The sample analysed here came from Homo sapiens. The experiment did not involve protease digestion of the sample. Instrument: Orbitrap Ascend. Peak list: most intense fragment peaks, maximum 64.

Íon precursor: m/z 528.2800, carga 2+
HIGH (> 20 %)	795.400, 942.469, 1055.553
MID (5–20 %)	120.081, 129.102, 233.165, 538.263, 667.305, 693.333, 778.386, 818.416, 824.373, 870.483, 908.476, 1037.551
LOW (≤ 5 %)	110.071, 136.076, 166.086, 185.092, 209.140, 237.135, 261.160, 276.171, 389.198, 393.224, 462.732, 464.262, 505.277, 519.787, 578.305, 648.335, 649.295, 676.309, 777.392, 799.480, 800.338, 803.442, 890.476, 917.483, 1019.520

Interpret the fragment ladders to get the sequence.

With a charge of 2+, the precursor at m/z 528.2800 amounts to 1054.545 Da as a neutral molecule.

Starting from water plus a proton (19.018), the y series reads from the C-terminus:
y1 166.086: +147.068 = F
y 538.263: +372.177 = possibly W + W
y 667.305: +129.042 = E
y 795.400: +128.095 = K
y 942.469: +147.069 = F
From the final y ion to the whole peptide (MH+): 113.08 = L/I

The b-ion series, read from the N-terminus, with a start of 1.007 (one proton):
b2 261.160: +260.153 = a gap (could be F + L/I, in either order)
b 803.442: +542.282 = an unassigned stretch
b 890.476: +87.034 = S
End of the b ladder to MH+ - H2O: 147.07 = F

Joining the ladders at b 803.442 and y 538.263: 285.15 = a gap (could be E + R, or V + W, in either order)

The steps fix LFKE[285.15 Da]SF, where a mass stands for residues that they leave open. Each L may be isoleucine.

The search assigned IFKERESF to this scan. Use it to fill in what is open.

285.15 Da is RE, whose residues add up to 285.144.
The whole peptide comes to 1054.545 Da, against 1054.545 measured.

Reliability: secure
Fragment matches: prec+ (1055.553), y6+ (795.400), y7+ (942.469), y5+ (667.305), a2+ (233.165), imm F (120.081), y4+ (538.263), b2+ (261.160), b7+ (890.476), y6-H2O+ (777.392), FK internal (276.171), y1+ (166.086), y7-H2O++ (462.732), y5-H2O+ (649.295), b6+ (803.442), y6-H2O++ (389.198)
Likely co-fragmented peptide: ETMDNARAF, charge 2, m/z 527.74; its peaks: y3+ (393.224), y4+ (464.262), y5+ (578.305), y6+ (693.333), y7+ (824.373)